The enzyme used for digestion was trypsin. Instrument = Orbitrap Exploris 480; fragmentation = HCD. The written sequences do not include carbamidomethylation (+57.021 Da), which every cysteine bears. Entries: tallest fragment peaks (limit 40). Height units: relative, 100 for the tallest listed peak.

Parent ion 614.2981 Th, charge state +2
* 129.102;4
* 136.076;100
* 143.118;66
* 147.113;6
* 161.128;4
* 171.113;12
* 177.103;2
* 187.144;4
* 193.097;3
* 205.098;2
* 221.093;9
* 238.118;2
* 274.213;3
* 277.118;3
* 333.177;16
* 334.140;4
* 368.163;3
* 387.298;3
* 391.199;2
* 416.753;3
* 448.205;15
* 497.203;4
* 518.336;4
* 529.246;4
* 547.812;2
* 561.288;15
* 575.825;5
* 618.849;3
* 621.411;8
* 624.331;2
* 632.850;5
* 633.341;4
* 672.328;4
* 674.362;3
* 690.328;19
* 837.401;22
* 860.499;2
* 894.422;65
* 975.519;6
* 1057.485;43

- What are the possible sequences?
  1. GIYGFEIDGEK [99%]

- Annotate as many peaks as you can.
  y1+ (147.113) | y3+ (333.177) | y4+ (448.205) | y5+ (561.288) | y6+ (690.328) | y7+ (837.401) | y8+ (894.422) | y9+ (1057.485) | y9++ (529.246) | b2+ (171.113) | b4+ (391.199) | y1-H2O+ (129.102) | y6-H2O+ (672.328) | a2+ (143.118) | int(GF-CO) (177.103) | int(YG-CO) (193.097) | int(GF) (205.098) | int(YG) (221.093) | int(FE) (277.118) | int(GFE) (334.140) | int(YGF) (368.163) | int(YGFE) (497.203) | immonium Y (136.076)

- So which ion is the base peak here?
  m/z 136.076 is due to immonium Y, that is, the immonium ion of tyrosine.

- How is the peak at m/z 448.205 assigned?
  The m/z 448.205 peak is y4+, meaning the last 4 residues (DGEK), charge 1+.

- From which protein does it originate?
  Hydroxysteroid dehydrogenase-like protein 2 (RvY_14969-1, A0A1D1VUW1, Ramazzottius varieornatus), residues 337 to 347.